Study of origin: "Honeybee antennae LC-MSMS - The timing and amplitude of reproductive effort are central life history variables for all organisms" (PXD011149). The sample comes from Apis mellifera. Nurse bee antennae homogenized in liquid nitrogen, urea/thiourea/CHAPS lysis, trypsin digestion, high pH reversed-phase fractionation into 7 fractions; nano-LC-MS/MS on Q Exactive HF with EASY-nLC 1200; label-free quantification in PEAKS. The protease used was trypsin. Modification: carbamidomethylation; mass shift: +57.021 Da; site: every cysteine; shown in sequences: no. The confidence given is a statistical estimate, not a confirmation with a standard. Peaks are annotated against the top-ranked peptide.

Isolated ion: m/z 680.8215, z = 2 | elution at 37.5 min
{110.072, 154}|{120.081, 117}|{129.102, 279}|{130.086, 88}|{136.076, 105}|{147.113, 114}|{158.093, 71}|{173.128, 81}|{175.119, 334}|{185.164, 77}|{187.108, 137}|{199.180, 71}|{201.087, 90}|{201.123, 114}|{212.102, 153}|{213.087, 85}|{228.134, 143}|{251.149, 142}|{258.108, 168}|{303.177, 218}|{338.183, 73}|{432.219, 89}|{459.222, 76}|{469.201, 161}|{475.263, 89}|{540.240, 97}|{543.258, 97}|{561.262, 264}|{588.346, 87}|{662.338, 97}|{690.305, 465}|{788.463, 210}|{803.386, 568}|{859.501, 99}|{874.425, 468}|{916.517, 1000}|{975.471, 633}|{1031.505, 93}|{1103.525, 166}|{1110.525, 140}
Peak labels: 175.119 [y1 +R]; 303.177 [y2 +Q]; 432.219 [y3 +E]; 561.262 [y4 +E]; 690.305 [y5 +E]; 803.386 [y6 +L]; 874.425 [y7 +A]; 975.471 [y8 +T]; 1103.525 [y9 +Q]; 258.108 [b2 +(+43.01)-DV]; 158.093 [y1-NH3]; 469.201 [b4-H2O]; 540.240 [b5-H2O]; 228.134 [internal VQ]
What it could be:
1) (+43.01)-DVQTALEEEQR (confidence 85%)
2) anything else (confidence 15%)
Modifications: carbamylation on the N-terminus; Chemical formula: C54H89N17O24; Share of listed intensity explained: 50%; Backbone bonds with an ion: 9 of 10; From protein: Myosin heavy chain, muscle isoform X13 (LOC409843, A0A7M7IMM0); Species: Apis mellifera